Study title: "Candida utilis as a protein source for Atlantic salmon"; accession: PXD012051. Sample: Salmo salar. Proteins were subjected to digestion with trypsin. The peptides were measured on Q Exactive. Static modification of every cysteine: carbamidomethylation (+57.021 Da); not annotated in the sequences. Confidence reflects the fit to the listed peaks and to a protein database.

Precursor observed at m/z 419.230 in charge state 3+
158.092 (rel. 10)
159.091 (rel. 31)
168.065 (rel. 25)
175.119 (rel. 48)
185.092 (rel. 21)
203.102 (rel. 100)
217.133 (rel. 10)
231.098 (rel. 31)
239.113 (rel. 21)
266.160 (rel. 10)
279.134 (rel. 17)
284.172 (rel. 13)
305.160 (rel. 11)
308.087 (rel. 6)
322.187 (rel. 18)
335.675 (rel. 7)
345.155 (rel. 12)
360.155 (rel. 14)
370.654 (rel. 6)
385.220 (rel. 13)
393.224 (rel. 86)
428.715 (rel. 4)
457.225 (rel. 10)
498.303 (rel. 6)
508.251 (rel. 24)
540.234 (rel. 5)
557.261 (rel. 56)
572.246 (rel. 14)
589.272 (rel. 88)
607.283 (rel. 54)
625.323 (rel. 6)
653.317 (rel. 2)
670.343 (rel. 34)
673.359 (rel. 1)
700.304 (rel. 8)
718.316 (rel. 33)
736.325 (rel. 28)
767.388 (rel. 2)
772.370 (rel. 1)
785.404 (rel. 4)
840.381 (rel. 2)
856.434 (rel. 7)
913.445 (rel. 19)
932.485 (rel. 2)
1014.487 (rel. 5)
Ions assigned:
- y1+, 175.119
- y4+, 557.261
- y4++, 279.134
- y5+, 670.343
- y5++, 335.675
- y6++, 428.715
- y7+, 913.445
- y7++, 457.225
- y8+, 1014.487
- y1-NH3+, 158.092
- y4-NH3+, 540.234
- y5-NH3+, 653.317
- int TGW, 345.155
- immonium W, 159.091
Ranked matches:
* KLTGWLHNMR [very high]
Modified residues: none; Elemental formula: C56H90N18O13S; Intensity explained: 28%; Bond coverage: 6 of 9; From protein: Antithrombin-III (antithrombin, Q9PTA8); Location: 323-332; Neutral mass: 1254.668 Da; Order not fixed by the main ion series: K1-L2, H7-M9